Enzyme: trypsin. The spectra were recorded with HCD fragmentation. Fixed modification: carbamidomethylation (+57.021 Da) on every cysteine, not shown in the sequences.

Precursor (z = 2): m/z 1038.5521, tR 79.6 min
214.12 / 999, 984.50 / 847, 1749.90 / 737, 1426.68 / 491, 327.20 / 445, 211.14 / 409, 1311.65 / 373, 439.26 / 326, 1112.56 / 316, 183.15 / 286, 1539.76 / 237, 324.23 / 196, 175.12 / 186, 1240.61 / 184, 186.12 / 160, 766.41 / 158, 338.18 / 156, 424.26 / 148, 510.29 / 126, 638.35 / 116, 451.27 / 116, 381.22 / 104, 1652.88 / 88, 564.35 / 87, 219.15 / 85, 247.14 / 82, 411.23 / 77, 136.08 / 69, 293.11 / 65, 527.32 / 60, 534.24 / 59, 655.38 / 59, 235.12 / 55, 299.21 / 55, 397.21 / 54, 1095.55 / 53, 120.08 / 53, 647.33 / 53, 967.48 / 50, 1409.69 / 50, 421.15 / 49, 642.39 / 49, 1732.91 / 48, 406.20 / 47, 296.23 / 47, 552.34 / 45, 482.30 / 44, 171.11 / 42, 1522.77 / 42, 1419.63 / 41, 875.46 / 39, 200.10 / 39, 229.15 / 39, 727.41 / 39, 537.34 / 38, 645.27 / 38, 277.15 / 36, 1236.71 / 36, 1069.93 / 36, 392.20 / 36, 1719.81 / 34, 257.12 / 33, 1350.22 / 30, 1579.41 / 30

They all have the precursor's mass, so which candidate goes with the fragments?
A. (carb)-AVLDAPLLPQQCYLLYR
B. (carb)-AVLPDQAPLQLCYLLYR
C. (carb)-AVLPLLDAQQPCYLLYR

The answer is C, (carb)-AVLPLLDAQQPCYLLYR.

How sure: 99%
Explained peaks:
- 136.08: immonium Y
- 175.12: y1
- 183.15: internal LP-CO
- 186.12: a2
- 200.10: internal AQ
- 211.14: internal LP
- 214.12: b2
- 257.12: internal QQ
- 277.15: internal YL
- 299.21: a3
- 324.23: internal LPL
- 327.20: b3
- 338.18: y2
- 421.15: internal PCY
- 424.26: b4
- 439.26: internal PLLD
- 451.27: y3
- 510.29: internal PLLDA
- 534.24: internal PCYL
- 537.34: b5
- 564.35: y4
- 638.35: internal PLLDAQ
- 647.33: internal PCYLL
- 727.41: y5
- 875.46: y14(2+)
- 984.50: y7
- 1112.56: y8
- 1240.61: y9
- 1311.65: y10
- 1426.68: y11
- 1539.76: y12
- 1749.90: y14